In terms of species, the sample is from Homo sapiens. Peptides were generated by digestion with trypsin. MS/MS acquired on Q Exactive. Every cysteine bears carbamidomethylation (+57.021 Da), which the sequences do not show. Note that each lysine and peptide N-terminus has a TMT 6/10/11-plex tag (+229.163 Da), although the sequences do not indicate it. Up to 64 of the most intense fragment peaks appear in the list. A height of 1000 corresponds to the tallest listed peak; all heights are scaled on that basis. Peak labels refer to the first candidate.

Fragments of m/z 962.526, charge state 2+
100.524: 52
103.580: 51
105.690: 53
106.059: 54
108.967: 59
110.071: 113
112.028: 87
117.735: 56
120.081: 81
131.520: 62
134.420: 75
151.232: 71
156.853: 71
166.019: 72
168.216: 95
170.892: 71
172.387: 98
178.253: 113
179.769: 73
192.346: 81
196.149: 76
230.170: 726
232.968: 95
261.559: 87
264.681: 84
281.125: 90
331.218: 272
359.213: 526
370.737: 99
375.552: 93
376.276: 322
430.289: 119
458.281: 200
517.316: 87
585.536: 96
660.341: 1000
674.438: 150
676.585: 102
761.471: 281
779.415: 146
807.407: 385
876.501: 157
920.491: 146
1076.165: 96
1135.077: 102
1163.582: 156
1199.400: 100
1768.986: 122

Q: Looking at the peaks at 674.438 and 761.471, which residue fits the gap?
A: Measured gap 87.033 versus residue mass 87.032: a match to serine (S).

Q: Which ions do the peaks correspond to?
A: [(376.28, "y1 +K"), (674.44, "y4 +GQI"), (761.47, "y5 +S"), (876.50, "y6 +D"), (359.21, "b1 +E"), (458.28, "b2 +V"), (660.34, "b4 +SD"), (807.41, "b5 +F"), (920.49, "b6 +I"), (1163.58, "b8 +QD"), (331.22, "a1"), (430.29, "a2"), (517.32, "a3"), (779.42, "a5"), (120.08, "imm F"), (230.17, "intact tag")]

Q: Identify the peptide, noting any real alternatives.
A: EVSDFIQDSGQIK
Probability: 99%

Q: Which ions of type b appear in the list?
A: b1, b2, b4, b5, b6 and b8.

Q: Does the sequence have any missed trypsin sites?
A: No.

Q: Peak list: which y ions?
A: y1, y4, y5 and y6.

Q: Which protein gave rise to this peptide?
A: Sperm-associated antigen 7 (SPAG7, O75391), residues 55 to 67.